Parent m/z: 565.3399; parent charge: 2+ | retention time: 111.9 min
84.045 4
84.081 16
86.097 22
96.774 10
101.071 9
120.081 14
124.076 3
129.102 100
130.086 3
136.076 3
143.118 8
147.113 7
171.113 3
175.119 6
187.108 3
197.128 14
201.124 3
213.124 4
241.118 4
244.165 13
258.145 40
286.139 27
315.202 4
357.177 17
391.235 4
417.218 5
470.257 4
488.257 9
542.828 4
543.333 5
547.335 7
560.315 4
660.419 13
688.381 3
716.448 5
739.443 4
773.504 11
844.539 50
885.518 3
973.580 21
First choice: (cam)-VEAIIRPFK
Estimated probability: 0.85
Mods: carbamidomethylation on the N-terminus
Formula: C53H88N14O13
Theoretical neutral mass: 1128.6655 Da
Explained intensity: 74%
Backbone bonds with an ion: 7 of 8
Order not shown by the fragments: P7-F8
Identified fragments: immonium E-H2O 84.045 | immonium K-NH3 84.081 | immonium L/I 86.097 | immonium F 120.081 | a(1) 129.102 | y(1)-NH3 130.086 | y(1) 147.113 | a(2) 258.145 | b(2) 286.139 | b(3) 357.177 | y(3) 391.235 | b(4) 470.257 | y(4) 547.335 | y(5) 660.419 | b(6) 739.443 | y(6) 773.504 | y(7) 844.539 | y(8) 973.580

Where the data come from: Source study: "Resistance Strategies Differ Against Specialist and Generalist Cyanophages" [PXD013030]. Experimental condition: organism: Synechococcus; treatment: cyanophage infection. Cleavage enzyme: trypsin. Fragmentation by HCD; spectra measured on Q Exactive.